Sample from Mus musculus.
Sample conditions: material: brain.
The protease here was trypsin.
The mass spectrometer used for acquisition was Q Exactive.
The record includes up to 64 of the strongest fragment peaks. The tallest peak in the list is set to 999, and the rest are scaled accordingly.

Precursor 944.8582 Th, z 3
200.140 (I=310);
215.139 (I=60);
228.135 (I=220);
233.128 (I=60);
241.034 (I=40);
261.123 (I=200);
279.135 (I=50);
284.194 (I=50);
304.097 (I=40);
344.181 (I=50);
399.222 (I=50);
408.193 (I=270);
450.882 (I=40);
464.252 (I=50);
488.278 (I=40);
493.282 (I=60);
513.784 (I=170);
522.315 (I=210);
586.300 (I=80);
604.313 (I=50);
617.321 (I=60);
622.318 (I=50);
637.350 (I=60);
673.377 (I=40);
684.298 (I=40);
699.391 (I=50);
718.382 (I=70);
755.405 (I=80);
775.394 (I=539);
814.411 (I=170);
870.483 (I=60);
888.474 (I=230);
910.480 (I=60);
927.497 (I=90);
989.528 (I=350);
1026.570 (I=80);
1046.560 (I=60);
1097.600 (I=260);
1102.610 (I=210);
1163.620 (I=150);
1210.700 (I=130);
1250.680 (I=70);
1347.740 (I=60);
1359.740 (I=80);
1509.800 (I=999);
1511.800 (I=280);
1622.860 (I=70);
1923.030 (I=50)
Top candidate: NIMNLIDIVAIIPYFITLGTELAER
Confidence: confident, 99%
Chemical formula: C131H214N30O37S | Share of listed intensity explained: 75% | Protein match: Potassium voltage-gated channel subfamily A member 3 (Kcna3, P16390) | Position in protein: 279-303 | Species: Mus musculus | Observed mass: 2831.553 Da | Order not shown by the fragments: M3-L5, P13-F15, L22-R25
Fragment matches: [(1509.800, "y13"), (775.394, "y7"), (989.528, "y9"), (200.140, "a2"), (408.193, "int PYF"), (1097.600, "b10"), (888.474, "y8"), (228.135, "b2"), (1102.610, "y10"), (261.123, "int PY"), (814.411, "b7"), (1210.700, "b11"), (927.497, "b8"), (586.300, "b5"), (755.405, "y13++"), (1026.570, "b9"), (1359.740, "y24++"), (718.382, "y6"), (1622.860, "y14"), (215.139, "int IT"), (233.128, "int PY-CO"), (617.321, "y5"), (870.483, "y8-H2O"), (910.480, "b8-NH3"), (344.181, "int TEL"), (399.222, "int DIVA"), (699.391, "b6"), (488.278, "y4")]